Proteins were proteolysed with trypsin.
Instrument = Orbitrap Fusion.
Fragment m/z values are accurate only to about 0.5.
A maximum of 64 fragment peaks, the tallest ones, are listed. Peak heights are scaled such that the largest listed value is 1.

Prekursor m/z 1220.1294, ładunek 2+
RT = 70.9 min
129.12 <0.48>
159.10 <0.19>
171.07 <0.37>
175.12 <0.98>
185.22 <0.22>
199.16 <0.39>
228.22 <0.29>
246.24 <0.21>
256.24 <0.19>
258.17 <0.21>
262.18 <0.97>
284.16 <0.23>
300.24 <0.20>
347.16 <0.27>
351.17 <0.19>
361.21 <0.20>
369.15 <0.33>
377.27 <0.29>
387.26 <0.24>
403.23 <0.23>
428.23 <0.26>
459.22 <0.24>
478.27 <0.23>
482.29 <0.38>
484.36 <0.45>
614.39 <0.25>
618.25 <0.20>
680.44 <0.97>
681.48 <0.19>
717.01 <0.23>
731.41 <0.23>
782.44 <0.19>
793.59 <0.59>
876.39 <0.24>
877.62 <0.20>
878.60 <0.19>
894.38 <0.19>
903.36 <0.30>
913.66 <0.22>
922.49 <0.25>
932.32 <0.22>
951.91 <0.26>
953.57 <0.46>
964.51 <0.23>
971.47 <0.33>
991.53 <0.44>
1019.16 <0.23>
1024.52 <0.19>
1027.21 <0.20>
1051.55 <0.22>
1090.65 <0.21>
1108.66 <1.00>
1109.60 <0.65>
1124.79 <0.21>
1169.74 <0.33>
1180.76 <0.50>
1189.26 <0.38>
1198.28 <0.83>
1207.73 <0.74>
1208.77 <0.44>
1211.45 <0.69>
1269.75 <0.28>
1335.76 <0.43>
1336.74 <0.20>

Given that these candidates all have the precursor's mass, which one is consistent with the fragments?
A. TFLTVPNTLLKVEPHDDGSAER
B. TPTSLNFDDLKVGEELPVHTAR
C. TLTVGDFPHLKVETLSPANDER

Result: B, TPTSLNFDDLKVGEELPVHTAR.

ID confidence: 99%
Explained peaks: [(171.07, "a2"), (175.12, "y1"), (199.16, "b2"), (228.22, "y2-H2O"), (246.24, "y2"), (300.24, "b3"), (347.16, "y3"), (369.15, "b4-H2O"), (387.26, "b4"), (482.29, "b5-H2O"), (484.36, "y4"), (614.39, "b6"), (680.44, "y6"), (681.48, "y6 isotope"), (782.44, "y14²⁺"), (793.59, "y7"), (876.39, "b8"), (913.66, "y16²⁺"), (922.49, "y8"), (991.53, "b9"), (1027.21, "y18²⁺"), (1051.55, "y9"), (1090.65, "y10-H2O"), (1108.66, "y10"), (1109.60, "y10 isotope"), (1169.74, "y21²⁺"), (1207.73, "y11"), (1208.77, "y11 isotope"), (1211.45, "p-H2O²⁺"), (1335.76, "y12"), (1336.74, "y12 isotope")]